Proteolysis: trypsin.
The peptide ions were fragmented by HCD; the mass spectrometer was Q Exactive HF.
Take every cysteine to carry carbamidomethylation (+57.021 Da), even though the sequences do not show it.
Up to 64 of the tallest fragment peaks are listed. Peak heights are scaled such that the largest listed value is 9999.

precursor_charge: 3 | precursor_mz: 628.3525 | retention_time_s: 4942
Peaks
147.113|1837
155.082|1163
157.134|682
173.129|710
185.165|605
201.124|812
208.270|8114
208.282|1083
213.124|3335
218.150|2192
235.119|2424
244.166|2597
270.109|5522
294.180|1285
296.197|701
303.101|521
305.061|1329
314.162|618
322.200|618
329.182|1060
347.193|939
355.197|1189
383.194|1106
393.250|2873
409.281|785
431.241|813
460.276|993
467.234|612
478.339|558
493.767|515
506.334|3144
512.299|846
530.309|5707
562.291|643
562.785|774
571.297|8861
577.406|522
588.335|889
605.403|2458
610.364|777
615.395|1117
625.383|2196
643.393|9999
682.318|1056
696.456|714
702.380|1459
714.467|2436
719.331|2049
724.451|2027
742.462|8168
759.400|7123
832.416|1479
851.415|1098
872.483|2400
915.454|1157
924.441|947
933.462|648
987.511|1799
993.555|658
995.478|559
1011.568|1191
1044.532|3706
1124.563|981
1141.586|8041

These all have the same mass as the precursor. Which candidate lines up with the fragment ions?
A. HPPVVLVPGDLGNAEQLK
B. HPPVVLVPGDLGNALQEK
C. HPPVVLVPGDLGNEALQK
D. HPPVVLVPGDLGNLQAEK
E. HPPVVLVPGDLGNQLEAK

Answer: E

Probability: 0.99
Ion assignments: 147.113 [y1], 155.082 [internal PG], 201.124 [y2-NH3], 218.150 [y2], 235.119 [b2], 270.109 [internal PGD], 294.180 [internal PPV], 296.197 [internal PVV], 314.162 [b3-H2O], 322.200 [b6^2+], 329.182 [y3-H2O], 347.193 [y3], 383.194 [internal PGDL], 393.250 [internal PPVV], 409.281 [internal PVVL], 431.241 [b4], 460.276 [y4], 506.334 [internal PPVVL], 512.299 [b5-H2O], 530.309 [b5], 562.291 [y11-H2O^2+], 562.785 [y11-NH3^2+], 571.297 [y11^2+], 588.335 [y5], 605.403 [internal PPVVLV], 615.395 [a6], 625.383 [b6-H2O], 643.393 [b6], 702.380 [y6], 714.467 [a7], 724.451 [b7-H2O], 742.462 [b7], 759.400 [y7], 872.483 [y8], 987.511 [y9], 993.555 [b10-H2O], 1011.568 [b10], 1044.532 [y10], 1124.563 [y11-NH3], 1141.586 [y11]